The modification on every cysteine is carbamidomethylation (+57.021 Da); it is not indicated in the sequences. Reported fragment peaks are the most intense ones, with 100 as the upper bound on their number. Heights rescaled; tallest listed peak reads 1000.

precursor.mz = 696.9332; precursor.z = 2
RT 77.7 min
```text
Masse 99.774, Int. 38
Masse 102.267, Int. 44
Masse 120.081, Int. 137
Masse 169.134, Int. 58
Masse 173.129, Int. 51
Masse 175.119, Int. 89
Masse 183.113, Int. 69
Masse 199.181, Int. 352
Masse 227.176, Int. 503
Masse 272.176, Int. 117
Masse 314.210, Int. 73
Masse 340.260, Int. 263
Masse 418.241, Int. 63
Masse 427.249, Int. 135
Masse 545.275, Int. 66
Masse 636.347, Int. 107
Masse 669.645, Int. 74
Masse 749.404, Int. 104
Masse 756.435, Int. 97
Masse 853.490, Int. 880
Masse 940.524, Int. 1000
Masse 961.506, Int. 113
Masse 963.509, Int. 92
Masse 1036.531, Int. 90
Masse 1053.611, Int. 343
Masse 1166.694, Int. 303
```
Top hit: LILISPGTGVAPVR - 90%
Theoretical neutral mass: 1391.8500 Da
Precursor mass error: +1.3 ppm
From protein: Flavodoxin domain-containing protein (TGME49_249320, A0A125YFL0)
Location: 828-841
Taxon: Toxoplasma gondii
Labelled peaks:
y(1)	175.119
a(2)	199.181
b(2)	227.176
int(LIS)	314.210
b(3)	340.260
y(9)-H2O^2	418.241
y(9)^2	427.249
y(8)	756.435
y(9)	853.490
y(10)	940.524
y(11)	1053.611
y(12)	1166.694

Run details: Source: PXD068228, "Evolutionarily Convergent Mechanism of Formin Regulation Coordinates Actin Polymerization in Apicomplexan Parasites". The sample was prepared from Toxoplasma gondii ME49. Conditions of this sample: strain: ME49; extract: in-gel tryptic digest. Peptides were produced with trypsin as the protease. Source instrument: Orbitrap Eclipse.